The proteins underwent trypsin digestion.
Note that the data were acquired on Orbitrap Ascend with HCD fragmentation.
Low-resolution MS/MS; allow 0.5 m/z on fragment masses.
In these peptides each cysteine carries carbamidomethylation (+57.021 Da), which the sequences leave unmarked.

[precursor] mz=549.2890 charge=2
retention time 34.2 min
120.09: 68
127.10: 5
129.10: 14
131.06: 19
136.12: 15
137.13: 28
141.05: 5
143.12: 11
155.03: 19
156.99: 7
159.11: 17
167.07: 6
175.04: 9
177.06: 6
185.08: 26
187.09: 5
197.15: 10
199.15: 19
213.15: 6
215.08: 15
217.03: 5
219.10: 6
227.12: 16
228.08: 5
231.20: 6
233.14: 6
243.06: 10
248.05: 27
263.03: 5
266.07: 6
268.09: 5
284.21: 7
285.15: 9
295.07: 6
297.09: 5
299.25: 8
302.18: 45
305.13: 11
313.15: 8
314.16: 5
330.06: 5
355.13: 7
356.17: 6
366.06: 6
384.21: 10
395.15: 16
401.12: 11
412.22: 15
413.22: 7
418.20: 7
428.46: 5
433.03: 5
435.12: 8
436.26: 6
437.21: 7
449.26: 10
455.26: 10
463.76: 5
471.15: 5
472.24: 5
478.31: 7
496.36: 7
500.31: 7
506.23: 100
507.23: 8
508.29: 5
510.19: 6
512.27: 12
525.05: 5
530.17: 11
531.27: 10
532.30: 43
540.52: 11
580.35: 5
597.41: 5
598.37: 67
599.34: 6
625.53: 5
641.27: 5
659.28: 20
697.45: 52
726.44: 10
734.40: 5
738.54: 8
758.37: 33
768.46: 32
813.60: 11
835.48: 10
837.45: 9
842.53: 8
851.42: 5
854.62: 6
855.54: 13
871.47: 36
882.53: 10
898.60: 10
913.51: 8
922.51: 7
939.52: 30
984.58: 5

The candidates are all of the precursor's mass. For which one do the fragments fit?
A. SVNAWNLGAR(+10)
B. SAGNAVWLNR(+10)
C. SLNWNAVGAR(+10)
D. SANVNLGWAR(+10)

B (SAGNAVWLNR(+10)). b and y ions matched: 8 for A, 14 for B, 9 for C and 9 for D.

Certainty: high
Peak assignments: 185.08 -> y1; 299.25 -> y2; 412.22 -> y3; 598.37 -> y4; 697.45 -> y5; 768.46 -> y6; 882.53 -> y7; 939.52 -> y8; 506.23 -> y9++; 401.12 -> b5; 500.31 -> b6; 913.51 -> b9; 580.35 -> y4-H2O; 922.51 -> y8-NH3; 141.05 -> b2-H2O; 313.15 -> b4-NH3; 384.21 -> b5-NH3; 131.06 -> a2; 302.18 -> a4; 472.24 -> a6; 540.52 -> prec-H2O++; 599.34 -> y4 isotope